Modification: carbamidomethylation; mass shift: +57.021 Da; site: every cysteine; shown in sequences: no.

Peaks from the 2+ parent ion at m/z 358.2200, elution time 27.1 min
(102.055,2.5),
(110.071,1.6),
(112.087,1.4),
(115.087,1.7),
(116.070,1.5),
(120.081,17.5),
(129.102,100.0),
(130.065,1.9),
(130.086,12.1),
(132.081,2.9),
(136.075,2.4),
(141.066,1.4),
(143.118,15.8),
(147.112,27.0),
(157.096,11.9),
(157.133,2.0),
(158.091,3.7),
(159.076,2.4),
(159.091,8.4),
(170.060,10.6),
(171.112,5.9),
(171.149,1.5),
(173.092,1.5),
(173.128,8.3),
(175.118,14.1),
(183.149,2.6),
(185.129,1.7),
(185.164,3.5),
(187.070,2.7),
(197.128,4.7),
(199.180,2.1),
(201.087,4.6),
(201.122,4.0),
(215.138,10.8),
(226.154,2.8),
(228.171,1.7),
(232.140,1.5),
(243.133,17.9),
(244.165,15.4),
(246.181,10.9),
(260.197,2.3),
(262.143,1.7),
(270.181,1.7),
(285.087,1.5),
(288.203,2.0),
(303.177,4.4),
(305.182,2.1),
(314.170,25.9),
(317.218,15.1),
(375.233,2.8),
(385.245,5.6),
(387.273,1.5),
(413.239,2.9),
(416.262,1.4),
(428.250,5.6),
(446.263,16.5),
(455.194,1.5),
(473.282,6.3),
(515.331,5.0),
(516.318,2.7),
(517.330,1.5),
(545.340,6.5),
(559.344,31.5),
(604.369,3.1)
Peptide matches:
1) LVGQ[Deamidated]VAK, 0.30
2) LGVQ[Deamidated]VAK, 0.25
3) another sequence or form, 0.45
The peaks leave doubt about the order of one residue pair.
Fragment annotation (best match): 147.112: y1 +K | 317.218: y3 +VA | 446.263: y4 +Q[Deamidated] | 270.181: b3 +LVG | 129.102: y1-H2O | 130.086: y1-NH3 | 201.122: y2-NH3 | 428.250: y4-H2O | 185.164: a2

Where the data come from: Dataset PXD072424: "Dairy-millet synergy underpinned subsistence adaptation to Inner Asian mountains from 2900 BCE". Palaeoproteomic analysis of archaeological human dental calculus from a long-used mountain cemetery, spanning about 3000 BCE to 1400 CE. It traces dairy consumption, including the milk species, over time alongside isotope evidence for millet consumption. Each run is calculus from one individual, with one individual injected twice. Conditions of this sample: organism: Homo sapiens; material: dental calculus; extract: EDTA demineralization, FASP tryptic digest. The proteins underwent trypsin digestion. For these measurements the instrument was Q Exactive HF.